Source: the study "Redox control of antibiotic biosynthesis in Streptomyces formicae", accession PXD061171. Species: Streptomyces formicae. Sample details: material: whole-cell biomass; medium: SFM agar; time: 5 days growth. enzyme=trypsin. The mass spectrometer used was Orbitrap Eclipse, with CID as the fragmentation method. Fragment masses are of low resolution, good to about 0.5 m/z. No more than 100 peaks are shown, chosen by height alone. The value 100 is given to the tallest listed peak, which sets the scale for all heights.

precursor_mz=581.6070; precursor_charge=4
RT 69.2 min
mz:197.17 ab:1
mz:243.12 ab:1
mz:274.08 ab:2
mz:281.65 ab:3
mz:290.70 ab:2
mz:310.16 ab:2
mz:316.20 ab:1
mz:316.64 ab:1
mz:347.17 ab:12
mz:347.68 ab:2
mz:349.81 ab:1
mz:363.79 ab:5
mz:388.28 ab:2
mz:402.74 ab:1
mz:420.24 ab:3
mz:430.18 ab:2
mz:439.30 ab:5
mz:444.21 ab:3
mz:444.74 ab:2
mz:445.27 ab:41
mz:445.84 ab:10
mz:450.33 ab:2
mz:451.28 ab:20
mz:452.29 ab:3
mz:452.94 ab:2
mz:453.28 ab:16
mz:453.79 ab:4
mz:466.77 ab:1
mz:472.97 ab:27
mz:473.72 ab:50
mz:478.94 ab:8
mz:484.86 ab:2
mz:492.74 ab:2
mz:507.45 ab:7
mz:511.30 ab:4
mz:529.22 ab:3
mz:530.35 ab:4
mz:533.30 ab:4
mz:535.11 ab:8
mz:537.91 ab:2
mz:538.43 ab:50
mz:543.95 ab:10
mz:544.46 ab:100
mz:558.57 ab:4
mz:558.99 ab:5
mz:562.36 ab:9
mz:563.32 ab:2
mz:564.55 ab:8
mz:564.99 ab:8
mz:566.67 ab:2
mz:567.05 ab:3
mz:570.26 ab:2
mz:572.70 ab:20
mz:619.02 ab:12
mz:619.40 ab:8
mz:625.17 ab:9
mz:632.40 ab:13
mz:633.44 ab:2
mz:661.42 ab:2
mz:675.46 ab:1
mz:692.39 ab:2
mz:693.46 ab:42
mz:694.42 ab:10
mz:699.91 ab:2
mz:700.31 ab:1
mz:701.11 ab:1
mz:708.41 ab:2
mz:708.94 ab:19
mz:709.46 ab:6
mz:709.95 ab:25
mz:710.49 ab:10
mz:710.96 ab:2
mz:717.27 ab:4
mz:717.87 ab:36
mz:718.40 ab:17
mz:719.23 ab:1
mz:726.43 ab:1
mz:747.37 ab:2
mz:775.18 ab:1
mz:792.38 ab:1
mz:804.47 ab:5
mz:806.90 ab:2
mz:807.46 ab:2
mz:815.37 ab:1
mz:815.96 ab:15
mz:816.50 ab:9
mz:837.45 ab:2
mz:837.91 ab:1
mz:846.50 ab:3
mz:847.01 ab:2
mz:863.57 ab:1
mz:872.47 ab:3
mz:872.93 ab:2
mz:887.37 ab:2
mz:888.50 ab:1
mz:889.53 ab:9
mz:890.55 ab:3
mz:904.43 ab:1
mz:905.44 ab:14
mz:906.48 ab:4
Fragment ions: 473.72 is y7³⁺; 693.46 is y3; 445.27 is y5²⁺; 717.87 is b8²⁺; 709.95 is y7²⁺; 451.28 is y1; 708.94 is b8-H2O²⁺; 453.28 is b6²⁺; 815.96 is b10²⁺; 905.44 is b6; 632.40 is b3; 347.17 is y3²⁺; 694.42 is y3+i; 889.53 is y5; 562.36 is y2-H2O; 804.47 is b5; 533.30 is b2; 906.48 is b6+i; 846.50 is y10²⁺; 452.29 is y1+i; 420.24 is b1; 890.55 is y5+i; 633.44 is b3+i
Putative peptide: [TMTpro]-DLVDGTPK[TMTpro]PVLEK[TMTpro] (0.99)
Theoretical neutral mass: 2322.3980 Da
Precursor mass error: +0.4 ppm
Share of listed intensity explained: 45%
Residues the ladder does not order: D4-G5, P7-K8, P9-V10, L11-E12